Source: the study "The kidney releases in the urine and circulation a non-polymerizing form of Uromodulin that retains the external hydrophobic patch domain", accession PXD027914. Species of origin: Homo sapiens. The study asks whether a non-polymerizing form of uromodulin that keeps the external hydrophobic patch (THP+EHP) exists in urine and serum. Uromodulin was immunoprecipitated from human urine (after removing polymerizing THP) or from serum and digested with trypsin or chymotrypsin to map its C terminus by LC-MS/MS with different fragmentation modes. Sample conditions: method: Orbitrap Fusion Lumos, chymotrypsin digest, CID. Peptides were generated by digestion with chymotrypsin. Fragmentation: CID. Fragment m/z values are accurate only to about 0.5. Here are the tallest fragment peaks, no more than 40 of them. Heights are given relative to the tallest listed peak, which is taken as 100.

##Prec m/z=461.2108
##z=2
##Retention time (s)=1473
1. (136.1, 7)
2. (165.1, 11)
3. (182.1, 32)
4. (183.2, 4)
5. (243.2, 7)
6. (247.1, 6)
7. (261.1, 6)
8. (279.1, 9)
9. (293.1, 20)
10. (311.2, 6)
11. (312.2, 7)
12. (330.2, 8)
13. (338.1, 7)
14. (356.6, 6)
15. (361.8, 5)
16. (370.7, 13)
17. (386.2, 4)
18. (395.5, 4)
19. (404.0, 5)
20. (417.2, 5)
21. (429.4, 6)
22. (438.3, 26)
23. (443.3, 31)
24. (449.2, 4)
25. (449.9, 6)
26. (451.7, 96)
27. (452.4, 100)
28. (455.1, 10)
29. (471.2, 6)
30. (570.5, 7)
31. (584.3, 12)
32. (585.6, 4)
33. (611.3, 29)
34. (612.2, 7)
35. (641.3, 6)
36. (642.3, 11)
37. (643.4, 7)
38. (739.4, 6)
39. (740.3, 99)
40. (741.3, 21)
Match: LSHLC[+57.0215]EY
Estimated confidence: 98%
Other candidates: none found
Mods: carbamidomethylation on C5
Formula: C40H60N10O13S
Monoisotopic mass: 920.4062 Da
Mass error: +0.9 ppm
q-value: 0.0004
Species: Homo sapiens
Neutral mass: 920.407 Da
Termini: one end was not made by the enzyme
Peak assignments: Y immonium 136.1 | y1-NH3 165.1 | y1 182.1 | y2-H2O 293.1 | y2 311.2 | b3 338.1 | b6(2+) 370.7 | prec-H2O(2+) 452.4 | y3 471.2 | y4 584.3 | b5 611.3 | b5 M+1 612.2 | b6 740.3 | b6 M+1 741.3